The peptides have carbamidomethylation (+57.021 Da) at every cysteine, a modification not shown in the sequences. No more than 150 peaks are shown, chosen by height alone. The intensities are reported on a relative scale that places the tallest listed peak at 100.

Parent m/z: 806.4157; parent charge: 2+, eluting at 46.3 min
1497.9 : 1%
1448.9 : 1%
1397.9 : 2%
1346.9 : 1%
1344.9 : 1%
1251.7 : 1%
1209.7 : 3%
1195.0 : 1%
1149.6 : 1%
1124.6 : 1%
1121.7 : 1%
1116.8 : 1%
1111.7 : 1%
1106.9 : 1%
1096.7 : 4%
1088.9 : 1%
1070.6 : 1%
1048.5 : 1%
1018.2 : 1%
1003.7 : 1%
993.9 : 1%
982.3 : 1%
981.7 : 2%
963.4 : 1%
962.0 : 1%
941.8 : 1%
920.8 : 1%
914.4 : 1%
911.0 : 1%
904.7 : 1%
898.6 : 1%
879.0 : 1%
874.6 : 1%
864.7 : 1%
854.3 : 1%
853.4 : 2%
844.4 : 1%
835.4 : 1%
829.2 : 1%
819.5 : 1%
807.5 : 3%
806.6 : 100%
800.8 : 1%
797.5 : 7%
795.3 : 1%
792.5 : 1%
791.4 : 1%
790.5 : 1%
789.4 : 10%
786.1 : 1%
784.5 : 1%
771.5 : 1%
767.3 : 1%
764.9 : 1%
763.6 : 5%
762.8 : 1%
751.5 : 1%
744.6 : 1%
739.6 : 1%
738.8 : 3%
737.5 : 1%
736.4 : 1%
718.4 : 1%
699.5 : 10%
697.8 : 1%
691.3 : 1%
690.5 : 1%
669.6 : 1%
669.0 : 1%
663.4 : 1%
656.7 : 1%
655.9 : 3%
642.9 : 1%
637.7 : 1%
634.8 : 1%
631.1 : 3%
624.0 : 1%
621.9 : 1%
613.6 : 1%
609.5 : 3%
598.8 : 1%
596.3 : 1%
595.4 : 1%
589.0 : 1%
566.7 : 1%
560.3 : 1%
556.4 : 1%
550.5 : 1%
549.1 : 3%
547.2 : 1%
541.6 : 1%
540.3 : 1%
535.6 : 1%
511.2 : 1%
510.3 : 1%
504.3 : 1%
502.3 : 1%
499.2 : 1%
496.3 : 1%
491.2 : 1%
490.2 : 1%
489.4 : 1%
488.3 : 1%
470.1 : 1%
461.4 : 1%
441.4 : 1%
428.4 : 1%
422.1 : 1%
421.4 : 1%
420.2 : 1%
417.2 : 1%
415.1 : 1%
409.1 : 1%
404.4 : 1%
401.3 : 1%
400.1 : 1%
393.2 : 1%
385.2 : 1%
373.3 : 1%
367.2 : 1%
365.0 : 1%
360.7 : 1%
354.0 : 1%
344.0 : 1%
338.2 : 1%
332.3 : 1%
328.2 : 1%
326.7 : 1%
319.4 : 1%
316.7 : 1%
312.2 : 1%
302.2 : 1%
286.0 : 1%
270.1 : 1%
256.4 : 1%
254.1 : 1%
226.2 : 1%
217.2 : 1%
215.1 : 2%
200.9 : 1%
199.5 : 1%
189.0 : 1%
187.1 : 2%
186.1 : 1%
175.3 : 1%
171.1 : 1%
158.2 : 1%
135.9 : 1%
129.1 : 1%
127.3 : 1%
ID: TLSTLDKDEIASYR (0.99)
Mods: none | Molecular formula: C69H114N18O26 | Matched intensity: 21%
Fragment annotation:
| m/z | ion |
|---|---|
| 699.5 | y12++ |
| 797.5 | parent-H2O++ |
| 1096.7 | y9 |
| 738.8 | y6 |
| 1209.7 | y10 |
| 549.1 | y9++ |
| 609.5 | y5 |
| 655.9 | y11++ |
| 981.7 | y8 |
| 187.1 | a2 |
| 853.4 | y7 |
| 215.1 | b2 |
| 1397.9 | y12 |
| 385.2 | b4-H2O |
| 158.2 | y1-NH3 |
| 874.6 | b8 |
| 496.3 | y4 |
| 175.3 | y1 |
| 1003.7 | b9 |
| 854.3 | y7 13C |
| 302.2 | b3 |
| 338.2 | y2 |
| 1116.8 | b10 |
| 739.6 | y6 13C |

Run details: The biological source of the sample is Methylorubrum extorquens PA1. The sample was digested using trypsin. Instrument and fragmentation method: Orbitrap Fusion, HCD. Fragment m/z values are accurate only to about 0.5.